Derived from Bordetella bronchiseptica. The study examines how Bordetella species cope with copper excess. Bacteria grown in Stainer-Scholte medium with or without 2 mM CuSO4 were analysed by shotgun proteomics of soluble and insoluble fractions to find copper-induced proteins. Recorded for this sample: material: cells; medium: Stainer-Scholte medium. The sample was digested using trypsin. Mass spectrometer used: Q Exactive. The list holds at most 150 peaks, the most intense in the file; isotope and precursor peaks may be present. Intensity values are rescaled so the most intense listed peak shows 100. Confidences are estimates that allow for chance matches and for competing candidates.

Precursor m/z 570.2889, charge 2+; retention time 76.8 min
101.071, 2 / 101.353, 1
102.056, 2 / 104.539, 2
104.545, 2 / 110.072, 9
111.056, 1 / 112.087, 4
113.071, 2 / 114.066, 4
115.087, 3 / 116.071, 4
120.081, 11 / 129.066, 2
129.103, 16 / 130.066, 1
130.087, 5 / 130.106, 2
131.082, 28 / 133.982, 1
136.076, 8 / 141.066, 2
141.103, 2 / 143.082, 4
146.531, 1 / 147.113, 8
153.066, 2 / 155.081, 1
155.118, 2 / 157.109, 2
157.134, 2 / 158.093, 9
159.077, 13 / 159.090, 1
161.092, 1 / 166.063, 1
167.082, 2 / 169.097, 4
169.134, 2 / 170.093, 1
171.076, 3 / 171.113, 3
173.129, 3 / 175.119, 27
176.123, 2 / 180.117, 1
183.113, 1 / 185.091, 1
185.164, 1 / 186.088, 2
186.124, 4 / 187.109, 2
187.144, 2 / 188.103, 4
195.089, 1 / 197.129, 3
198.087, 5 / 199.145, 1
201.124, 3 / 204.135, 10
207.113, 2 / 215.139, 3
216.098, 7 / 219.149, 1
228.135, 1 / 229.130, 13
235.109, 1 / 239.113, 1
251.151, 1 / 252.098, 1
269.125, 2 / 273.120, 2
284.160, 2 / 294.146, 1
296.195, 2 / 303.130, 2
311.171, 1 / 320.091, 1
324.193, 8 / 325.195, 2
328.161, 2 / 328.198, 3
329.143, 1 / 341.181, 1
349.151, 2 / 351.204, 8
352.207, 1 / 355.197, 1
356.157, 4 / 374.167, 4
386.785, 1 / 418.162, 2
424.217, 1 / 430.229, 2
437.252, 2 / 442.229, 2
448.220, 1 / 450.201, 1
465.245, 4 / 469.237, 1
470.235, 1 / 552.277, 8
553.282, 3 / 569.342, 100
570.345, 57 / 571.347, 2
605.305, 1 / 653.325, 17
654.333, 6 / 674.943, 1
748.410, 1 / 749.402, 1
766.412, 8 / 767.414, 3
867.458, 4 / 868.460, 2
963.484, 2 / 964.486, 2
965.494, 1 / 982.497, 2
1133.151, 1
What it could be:
* SANTLTSNFGK	99%
Calculated monoisotopic mass: 1138.5619 Da
Precursor mass error: +1.2 ppm
Intensity explained: 33%
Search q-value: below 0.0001
Taxon: Bordetella bronchiseptica
Matched peaks: 120.081 [imm F], 129.103 [y1-H2O], 130.087 [y1-NH3], 130.106 [y1-H2O iso1], 131.082 [a2], 141.066 [b2-H2O], 147.113 [y1], 159.077 [b2], 186.124 [y2-H2O], 187.109 [y2-NH3], 204.135 [y2], 273.120 [b3], 303.130 [internal TSN], 349.151 [internal SNF], 351.204 [y3], 352.207 [y3 iso1], 356.157 [b4-H2O], 374.167 [b4], 430.229 [internal NTLT], 448.220 [y4-NH3], 450.201 [internal TSNF], 465.245 [y4], 469.237 [b5-H2O], 552.277 [y5], 553.282 [y5 iso1], 653.325 [y6], 654.333 [y6 iso1], 766.412 [y7], 767.414 [y7 iso1], 867.458 [y8], 868.460 [y8 iso1], 963.484 [y9-H2O], 964.486 [y9-H2O iso1], 965.494 [y9-H2O iso2]